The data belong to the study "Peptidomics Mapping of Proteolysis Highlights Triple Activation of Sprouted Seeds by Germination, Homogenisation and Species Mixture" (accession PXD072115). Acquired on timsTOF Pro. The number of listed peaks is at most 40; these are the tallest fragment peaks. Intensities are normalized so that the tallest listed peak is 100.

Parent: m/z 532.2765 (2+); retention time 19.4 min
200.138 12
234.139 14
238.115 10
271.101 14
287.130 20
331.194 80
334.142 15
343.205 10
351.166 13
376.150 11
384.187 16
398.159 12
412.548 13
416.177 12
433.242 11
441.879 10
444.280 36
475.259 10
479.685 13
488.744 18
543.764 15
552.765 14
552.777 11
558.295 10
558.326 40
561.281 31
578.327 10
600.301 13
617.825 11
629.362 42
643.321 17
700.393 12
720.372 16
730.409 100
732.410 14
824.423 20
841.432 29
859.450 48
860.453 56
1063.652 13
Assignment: GFETANLPSK
Posterior probability: 0.99
Competing matches: nothing close
Mods: none
Chemical formula: C47H74N12O16
Precursor mass error: +3.6 ppm
Bond coverage: 6 of 9
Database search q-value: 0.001
Specificity: one end was not made by the enzyme
Order not shown by the fragments: G1-F2, P8-K10
Interpreted peaks: 331.19: y3; 334.14: b3; 416.18: int. ETAN; 444.28: y4; 558.33: y5; 629.36: y6; 730.41: y7; 841.43: y8-18; 859.45: y8